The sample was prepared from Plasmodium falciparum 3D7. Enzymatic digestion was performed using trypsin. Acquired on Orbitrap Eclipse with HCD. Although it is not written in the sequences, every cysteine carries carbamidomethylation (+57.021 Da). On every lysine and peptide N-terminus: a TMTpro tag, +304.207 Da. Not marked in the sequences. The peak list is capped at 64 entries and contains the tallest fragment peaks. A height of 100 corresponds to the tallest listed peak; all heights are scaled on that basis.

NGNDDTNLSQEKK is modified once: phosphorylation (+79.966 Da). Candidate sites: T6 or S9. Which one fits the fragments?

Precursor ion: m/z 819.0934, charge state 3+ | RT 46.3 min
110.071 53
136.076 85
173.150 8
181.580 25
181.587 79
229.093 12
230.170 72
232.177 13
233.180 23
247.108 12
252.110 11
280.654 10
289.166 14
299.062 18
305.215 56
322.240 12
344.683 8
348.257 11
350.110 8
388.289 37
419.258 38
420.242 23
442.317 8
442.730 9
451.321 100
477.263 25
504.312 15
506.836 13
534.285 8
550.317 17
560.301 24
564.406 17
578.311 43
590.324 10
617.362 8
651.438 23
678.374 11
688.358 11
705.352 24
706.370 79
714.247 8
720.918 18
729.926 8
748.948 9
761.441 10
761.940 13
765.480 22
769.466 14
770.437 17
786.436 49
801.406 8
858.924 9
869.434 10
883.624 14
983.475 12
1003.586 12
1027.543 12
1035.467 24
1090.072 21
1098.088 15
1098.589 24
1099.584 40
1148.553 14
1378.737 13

Site = S9; peptide = NGNDDTNLS(+79.97)QEKK. ion(s): b7 at 1035.467 and b8 at 1148.553 | fits: S9 | does not fit: T6.

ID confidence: 0.98
Annotated peaks:
intact tag: 305.22
b1: 419.26
y2(2+): 442.32
y1: 451.32
y3(2+): 506.84
b3: 590.32
b4: 705.35
y8-98(2+): 769.47
prec-98(3+): 786.44
y2: 883.62
b7: 1035.47
b8: 1148.55